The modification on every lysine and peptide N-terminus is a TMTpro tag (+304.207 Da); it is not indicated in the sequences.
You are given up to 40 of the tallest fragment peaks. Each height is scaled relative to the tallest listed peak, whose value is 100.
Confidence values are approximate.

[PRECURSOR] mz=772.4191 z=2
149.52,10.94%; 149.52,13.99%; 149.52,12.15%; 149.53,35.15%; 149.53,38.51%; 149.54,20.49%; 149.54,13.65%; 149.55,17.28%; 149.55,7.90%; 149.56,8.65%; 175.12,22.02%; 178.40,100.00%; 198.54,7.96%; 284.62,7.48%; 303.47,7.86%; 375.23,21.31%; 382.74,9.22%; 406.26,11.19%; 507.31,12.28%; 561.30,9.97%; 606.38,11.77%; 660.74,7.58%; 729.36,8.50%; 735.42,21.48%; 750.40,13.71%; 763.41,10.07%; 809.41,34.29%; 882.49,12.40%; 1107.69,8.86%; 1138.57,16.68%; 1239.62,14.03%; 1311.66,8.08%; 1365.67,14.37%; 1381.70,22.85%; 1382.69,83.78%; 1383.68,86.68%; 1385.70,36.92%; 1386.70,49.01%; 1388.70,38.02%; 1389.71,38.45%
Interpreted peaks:
y1+: 175.12
y3+: 375.23
y5+: 561.30
y7+: 809.41
y10+: 1138.57
b1+: 406.26
b2+: 507.31
b3+: 606.38
b4+: 735.42
b5+: 882.49
prec-H2O++: 763.41
What it could be: {"TTVEFTGESLR": "99%"}
Molecular formula: C61[13C]7H111N15[15N]2O23; Error: +1.4 ppm; Share of listed intensity explained: 20%; Cleavages seen: 8 of 10; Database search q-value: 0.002; Organism: Saccharomyces cerevisiae; Observed mass: 1542.824 Da; Order taken from the database: G7-E8, S9-L10

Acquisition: The biological source of the sample is Saccharomyces cerevisiae. Digestion was done with trypsin. Frag. method: HCD.